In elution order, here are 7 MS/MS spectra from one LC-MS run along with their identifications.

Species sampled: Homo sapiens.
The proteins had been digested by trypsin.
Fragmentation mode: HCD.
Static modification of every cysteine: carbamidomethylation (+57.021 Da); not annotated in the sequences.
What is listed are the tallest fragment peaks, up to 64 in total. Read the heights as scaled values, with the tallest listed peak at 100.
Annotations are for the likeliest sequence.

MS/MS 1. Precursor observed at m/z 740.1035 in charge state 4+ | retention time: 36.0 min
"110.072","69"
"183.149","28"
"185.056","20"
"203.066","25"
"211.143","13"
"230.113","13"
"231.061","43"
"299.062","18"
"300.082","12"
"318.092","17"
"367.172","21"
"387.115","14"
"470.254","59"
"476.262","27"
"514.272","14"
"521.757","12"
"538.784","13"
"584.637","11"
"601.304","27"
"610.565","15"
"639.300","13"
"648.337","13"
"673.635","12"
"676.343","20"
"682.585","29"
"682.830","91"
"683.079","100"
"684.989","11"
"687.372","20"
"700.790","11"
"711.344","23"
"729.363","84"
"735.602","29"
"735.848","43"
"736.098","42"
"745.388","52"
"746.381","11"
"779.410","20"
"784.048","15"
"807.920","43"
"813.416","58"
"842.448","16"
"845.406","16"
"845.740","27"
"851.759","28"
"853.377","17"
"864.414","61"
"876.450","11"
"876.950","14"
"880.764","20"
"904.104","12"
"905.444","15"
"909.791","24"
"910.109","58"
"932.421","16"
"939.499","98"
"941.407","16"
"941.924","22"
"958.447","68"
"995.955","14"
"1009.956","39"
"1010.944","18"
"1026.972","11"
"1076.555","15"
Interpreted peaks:
110.072	imm(H)
183.149	PI-CO internal
203.066	a2
211.143	PI internal
230.113	TQ internal
231.061	b2
300.082	b3-H2O
318.092	b3
367.172	TQH internal
387.115	b4-H2O
470.254	y8²⁺
476.262	HPIQ internal
514.272	y4
538.784	y9²⁺
584.637	y16³⁺
601.304	y5
673.635	b19³⁺
682.585	y25⁴⁺
682.830	y25⁴⁺ iso1
683.079	y25⁴⁺ iso2
687.372	y12²⁺
700.790	b13²⁺
711.344	y6-H2O
729.363	y6
735.602	p-H2O⁴⁺
735.848	p-NH3⁴⁺
736.098	p-NH3⁴⁺ iso1
745.388	y20³⁺
779.410	y14²⁺
807.920	y15²⁺
813.416	y22³⁺
842.448	y7
851.759	y23³⁺
876.450	y16²⁺
876.950	y16²⁺ iso1
880.764	y24³⁺
909.791	y25³⁺
932.421	b18-H2O²⁺
939.499	y8
1009.956	b19²⁺
1076.555	y9
Proposed sequence: DDSSN(deam)GFPRTQHGPSPTVHPIQSPQNR
Estimated probability: 0.85
Other possibilities: DDSSNGFPRTQ(deam)HGPSPTVHPIQSPQNR, 0.10
Same sequence; the site is what is uncertain.
Monoisotopic mass: 2956.3812 Da; Matched intensity: 73%

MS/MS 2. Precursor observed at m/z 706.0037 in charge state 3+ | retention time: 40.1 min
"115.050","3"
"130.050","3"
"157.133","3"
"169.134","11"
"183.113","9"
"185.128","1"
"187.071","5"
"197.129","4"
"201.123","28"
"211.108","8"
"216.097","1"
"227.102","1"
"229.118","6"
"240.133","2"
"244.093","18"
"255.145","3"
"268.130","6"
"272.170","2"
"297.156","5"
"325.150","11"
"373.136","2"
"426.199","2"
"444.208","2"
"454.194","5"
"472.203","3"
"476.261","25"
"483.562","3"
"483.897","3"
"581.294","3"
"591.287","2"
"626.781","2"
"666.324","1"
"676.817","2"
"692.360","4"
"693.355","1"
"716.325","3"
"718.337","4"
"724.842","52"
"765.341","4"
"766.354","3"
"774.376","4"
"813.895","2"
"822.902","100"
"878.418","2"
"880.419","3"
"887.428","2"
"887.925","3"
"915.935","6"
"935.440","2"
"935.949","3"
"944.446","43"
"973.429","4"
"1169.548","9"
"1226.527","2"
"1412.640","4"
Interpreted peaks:
115.050	GG internal
169.134	PV-CO internal
187.071	GE internal
197.129	PV internal
201.123	a2
211.108	b2-H2O
227.102	EP internal
229.118	b2
244.093	GGE internal
255.145	y2-NH3
268.130	b3-H2O
272.170	y2
325.150	b4-H2O
444.208	a5
454.194	b5-H2O
472.203	b5
476.261	y4
591.287	y5
626.781	y11²⁺
716.325	y13-NH3²⁺
724.842	y13²⁺
774.376	y14²⁺
813.895	y15-H2O²⁺
822.902	y15²⁺
878.418	y16-H2O²⁺
887.428	y16²⁺
887.925	y16²⁺ iso1
915.935	y17²⁺
935.440	y18-H2O²⁺
935.949	y18-H2O²⁺ iso1
944.446	y18²⁺
Proposed sequence: EVGGEPVPVTRDDSSN(deam)GFPR
Estimated probability: 0.99
Other possibilities: nothing close
Monoisotopic mass: 2114.9869 Da; Matched intensity: 83%

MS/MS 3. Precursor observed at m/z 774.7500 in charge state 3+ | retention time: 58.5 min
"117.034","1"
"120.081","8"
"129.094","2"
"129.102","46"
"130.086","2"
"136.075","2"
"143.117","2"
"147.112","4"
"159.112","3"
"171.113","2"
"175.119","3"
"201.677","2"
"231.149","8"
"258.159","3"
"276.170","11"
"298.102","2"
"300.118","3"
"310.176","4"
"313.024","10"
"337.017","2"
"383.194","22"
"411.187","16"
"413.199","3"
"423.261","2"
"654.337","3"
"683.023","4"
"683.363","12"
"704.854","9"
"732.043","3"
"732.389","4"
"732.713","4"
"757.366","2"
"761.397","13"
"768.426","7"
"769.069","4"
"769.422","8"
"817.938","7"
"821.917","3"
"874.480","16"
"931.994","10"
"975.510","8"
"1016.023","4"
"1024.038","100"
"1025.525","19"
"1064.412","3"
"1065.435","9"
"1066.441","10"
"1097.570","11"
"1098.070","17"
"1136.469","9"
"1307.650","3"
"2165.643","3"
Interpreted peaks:
120.081	imm(F)
175.119	y1
258.159	b2-H2O
276.170	b2
300.118	PSD internal
683.023	y18³⁺
704.854	y12²⁺
761.397	y13²⁺
769.069	p-NH3³⁺
817.938	y14²⁺
874.480	y15²⁺
931.994	y16²⁺
975.510	y17²⁺
1016.023	b18-H2O²⁺
1024.038	y18²⁺
1097.570	y19²⁺
1098.070	y19²⁺ iso1
1307.650	y11
Proposed sequence: KFPSDLLLTSSSGELWRMVR
Estimated probability: 0.99
Other possibilities: nothing close
Monoisotopic mass: 2321.2202 Da; Matched intensity: 50%

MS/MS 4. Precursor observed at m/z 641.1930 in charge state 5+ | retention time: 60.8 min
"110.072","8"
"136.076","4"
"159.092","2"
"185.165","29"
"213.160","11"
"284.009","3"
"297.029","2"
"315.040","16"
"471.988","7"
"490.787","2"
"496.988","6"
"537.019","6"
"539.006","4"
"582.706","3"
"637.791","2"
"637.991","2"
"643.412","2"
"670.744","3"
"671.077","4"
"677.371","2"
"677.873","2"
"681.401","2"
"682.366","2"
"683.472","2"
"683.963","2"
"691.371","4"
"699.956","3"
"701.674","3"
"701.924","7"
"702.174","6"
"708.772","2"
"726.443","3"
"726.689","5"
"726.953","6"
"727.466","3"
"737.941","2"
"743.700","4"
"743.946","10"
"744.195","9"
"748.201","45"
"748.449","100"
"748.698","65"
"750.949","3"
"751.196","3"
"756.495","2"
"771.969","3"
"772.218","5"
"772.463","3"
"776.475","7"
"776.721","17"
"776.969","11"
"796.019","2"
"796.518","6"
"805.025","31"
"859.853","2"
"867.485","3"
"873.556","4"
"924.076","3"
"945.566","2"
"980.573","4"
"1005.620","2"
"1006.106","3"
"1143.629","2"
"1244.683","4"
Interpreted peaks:
110.072	imm(H)
136.076	imm(Y)
159.092	imm(W)
185.165	a2
213.160	b2
537.019	y13³⁺
582.706	y14³⁺
637.791	p-NH3⁵⁺
637.991	p-NH3⁵⁺ iso1
643.412	y10²⁺
670.744	y16³⁺
671.077	y16³⁺ iso1
699.956	y11²⁺
756.495	y12²⁺
796.019	y13-H2O²⁺
796.518	y13-NH3²⁺
805.025	y13²⁺
873.556	y14²⁺
924.076	y15²⁺
1005.620	y16²⁺
Proposed sequence: VLSVARPGLWLYTHPLIKLLFLPRRSR
Estimated probability: 0.90
Other possibilities: nothing close
Monoisotopic mass: 3200.9179 Da; Matched intensity: 25%

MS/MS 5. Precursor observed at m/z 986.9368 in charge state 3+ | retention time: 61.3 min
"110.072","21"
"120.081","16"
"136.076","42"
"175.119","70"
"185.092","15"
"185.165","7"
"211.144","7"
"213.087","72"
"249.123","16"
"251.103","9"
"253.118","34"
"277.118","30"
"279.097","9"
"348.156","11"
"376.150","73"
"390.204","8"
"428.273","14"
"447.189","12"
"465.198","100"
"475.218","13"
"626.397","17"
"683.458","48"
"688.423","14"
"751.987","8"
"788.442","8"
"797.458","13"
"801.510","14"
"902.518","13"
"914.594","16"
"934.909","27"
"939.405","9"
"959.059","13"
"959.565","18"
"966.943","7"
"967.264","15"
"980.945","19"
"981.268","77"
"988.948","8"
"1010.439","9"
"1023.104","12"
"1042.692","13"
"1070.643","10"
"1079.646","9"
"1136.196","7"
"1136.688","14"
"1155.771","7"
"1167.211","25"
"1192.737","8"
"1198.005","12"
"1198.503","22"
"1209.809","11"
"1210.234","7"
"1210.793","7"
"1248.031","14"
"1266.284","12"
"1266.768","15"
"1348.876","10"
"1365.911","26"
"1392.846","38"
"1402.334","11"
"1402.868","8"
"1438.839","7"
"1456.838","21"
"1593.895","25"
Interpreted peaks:
110.072	imm(H)
120.081	imm(F)
136.076	imm(Y)
175.119	y1
185.165	a2
211.144	PL internal
428.273	y3
626.397	b6
683.458	y11²⁺
688.423	y5
751.987	y12²⁺
788.442	b14-H2O²⁺
797.458	b14²⁺
801.510	y6
902.518	b16²⁺
914.594	y7
959.059	b17²⁺
959.565	b17²⁺ iso1
980.945	p-H2O³⁺
981.268	p-NH3³⁺
1023.104	b18²⁺
1042.692	y8
1070.643	b19-H2O²⁺
1079.646	b10
1136.196	b20²⁺
1155.771	y9
1167.211	y19²⁺
1192.737	b11
1266.284	b22²⁺
1348.876	y11-NH3
1365.911	y11
1392.846	b24²⁺
1438.839	b13-H2O
1456.838	b13
1593.895	b14
Proposed sequence: VLSVARPGLWLYTHPLIKLLFLPRR
Estimated probability: 0.99
Other possibilities: nothing close
Monoisotopic mass: 2957.7847 Da; Matched intensity: 53%

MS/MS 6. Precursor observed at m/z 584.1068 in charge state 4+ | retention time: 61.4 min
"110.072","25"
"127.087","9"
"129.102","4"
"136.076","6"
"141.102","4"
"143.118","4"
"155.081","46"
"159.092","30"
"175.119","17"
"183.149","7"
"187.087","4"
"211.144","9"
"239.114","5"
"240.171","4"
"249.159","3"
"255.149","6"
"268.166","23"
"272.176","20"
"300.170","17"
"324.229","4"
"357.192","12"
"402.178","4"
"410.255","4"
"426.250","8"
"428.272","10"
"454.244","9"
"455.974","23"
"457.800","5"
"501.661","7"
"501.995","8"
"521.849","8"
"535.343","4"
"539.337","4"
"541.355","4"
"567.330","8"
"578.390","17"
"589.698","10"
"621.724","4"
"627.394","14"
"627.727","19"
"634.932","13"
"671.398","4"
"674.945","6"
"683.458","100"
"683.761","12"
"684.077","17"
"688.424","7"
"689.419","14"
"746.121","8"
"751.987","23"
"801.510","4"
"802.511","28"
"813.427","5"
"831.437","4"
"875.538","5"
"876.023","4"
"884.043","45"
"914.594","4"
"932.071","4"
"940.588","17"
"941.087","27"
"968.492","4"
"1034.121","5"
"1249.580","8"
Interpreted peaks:
110.072	imm(H)
127.087	a2
136.076	imm(Y)
155.081	b2
159.092	imm(W)
175.119	y1
183.149	PL-CO internal
211.144	PL internal
239.114	TH internal
240.171	a3
268.166	b3
272.176	LW-CO internal
300.170	LW internal
324.229	PLI internal
357.192	GLW internal
402.178	YTH internal
426.250	a4
428.272	y3
454.244	b4
455.974	y11³⁺
457.800	y7²⁺
501.661	y12³⁺
501.995	y12³⁺ iso1
521.849	y8²⁺
535.343	y13³⁺
539.337	a5
541.355	y4
567.330	b5
578.390	y9²⁺
589.698	y14³⁺
627.394	y15³⁺
627.727	y15³⁺ iso1
634.932	y10²⁺
671.398	y5-NH3
674.945	y11-NH3²⁺
683.458	y11²⁺
688.424	y5
689.419	y16³⁺
746.121	y18³⁺
751.987	y12²⁺
801.510	y6
802.511	y13²⁺
813.427	b7-H2O
831.437	b7
875.538	y14-NH3²⁺
884.043	y14²⁺
914.594	y7
932.071	y15-NH3²⁺
940.588	y15²⁺
941.087	y15²⁺ iso1
968.492	b8
Proposed sequence: PGLWLYTHPLIKLLFLPRR
Estimated probability: 0.99
Other possibilities: nothing close
Monoisotopic mass: 2332.3936 Da; Matched intensity: 90%

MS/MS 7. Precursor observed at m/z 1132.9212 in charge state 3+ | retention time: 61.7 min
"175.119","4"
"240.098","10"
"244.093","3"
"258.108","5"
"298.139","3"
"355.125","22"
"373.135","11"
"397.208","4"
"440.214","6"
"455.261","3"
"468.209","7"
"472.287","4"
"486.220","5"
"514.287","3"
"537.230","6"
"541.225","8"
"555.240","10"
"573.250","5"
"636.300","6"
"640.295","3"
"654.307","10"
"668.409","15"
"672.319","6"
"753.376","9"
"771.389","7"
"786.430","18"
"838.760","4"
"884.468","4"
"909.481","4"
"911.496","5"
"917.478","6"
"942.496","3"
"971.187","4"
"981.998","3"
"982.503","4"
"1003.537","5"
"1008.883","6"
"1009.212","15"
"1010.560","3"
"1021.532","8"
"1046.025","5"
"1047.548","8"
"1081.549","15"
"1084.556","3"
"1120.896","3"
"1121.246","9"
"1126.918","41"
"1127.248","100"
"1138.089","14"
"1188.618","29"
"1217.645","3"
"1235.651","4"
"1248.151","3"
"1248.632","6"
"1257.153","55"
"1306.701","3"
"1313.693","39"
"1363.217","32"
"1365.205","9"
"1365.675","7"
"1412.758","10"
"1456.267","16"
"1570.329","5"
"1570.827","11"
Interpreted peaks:
175.119	y1
240.098	b2-H2O
244.093	QD internal
258.108	b2
355.125	b3-H2O
373.135	b3
455.261	y4-NH3
468.209	b4-H2O
472.287	y4
486.220	b4
555.240	b5-H2O
573.250	b5
654.307	b6-H2O
668.409	y6
672.319	b6
753.376	b7-H2O
771.389	b7
786.430	y14²⁺
884.468	b8
911.496	y9
917.478	y16²⁺
981.998	y17²⁺
982.503	y17²⁺ iso1
1008.883	y27³⁺
1009.212	y27³⁺ iso1
1010.560	y10
1021.532	b9
1046.025	y18²⁺
1081.549	y19²⁺
1126.918	p-H2O³⁺
1127.248	p-NH3³⁺
1138.089	y20²⁺
1188.618	y21²⁺
1217.645	b11-H2O
1235.651	b11
1248.632	y22-NH3²⁺
1257.153	y22²⁺
1306.701	b12
1313.693	y23²⁺
1363.217	y24²⁺
1412.758	y25²⁺
1456.267	y26²⁺
1570.329	y28²⁺
1570.827	y28²⁺ iso1
Proposed sequence: EQDLSVVIHTLAQEFDIYREVGGEPVPVTR
Estimated probability: 0.99
Other possibilities: nothing close
Monoisotopic mass: 3395.7361 Da; Matched intensity: 86%